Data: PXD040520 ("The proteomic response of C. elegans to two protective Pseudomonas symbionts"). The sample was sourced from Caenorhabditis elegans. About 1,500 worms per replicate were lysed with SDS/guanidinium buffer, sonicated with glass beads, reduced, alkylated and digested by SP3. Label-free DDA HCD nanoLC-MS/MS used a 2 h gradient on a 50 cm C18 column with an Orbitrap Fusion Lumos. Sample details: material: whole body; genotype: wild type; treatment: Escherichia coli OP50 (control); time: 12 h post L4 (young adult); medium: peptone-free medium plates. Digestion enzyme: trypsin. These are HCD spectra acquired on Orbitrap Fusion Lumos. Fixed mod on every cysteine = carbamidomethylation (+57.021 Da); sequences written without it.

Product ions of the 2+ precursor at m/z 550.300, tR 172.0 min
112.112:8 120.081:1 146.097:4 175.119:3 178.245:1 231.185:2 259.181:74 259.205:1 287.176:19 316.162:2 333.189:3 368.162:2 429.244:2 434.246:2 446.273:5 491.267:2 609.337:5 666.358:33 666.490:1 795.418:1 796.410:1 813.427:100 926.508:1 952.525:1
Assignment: [+26.0157]-FLFGYLGTR
How sure: 0.80
Alternatives: anything else, 0.20
Neutral mass: 1098.585 Da
Identified fragments:
112.112 8 unknown
120.081 1 Imm-F
146.097 4 a1
175.119 3 y1
178.245 1 unknown
231.185 2 unknown
259.181 74 a2
259.205 1 unknown
287.176 19 b2
316.162 2 y3-NH3
333.189 3 y3
368.162 2 int FGY
429.244 2 y4-NH3
434.246 2 b3
446.273 5 y4
491.267 2 b4
609.337 5 y5
666.358 33 y6
666.490 1 unknown
795.418 1 y7-H2O
796.410 1 unknown
813.427 100 y7
926.508 1 y8
952.525 1 unknown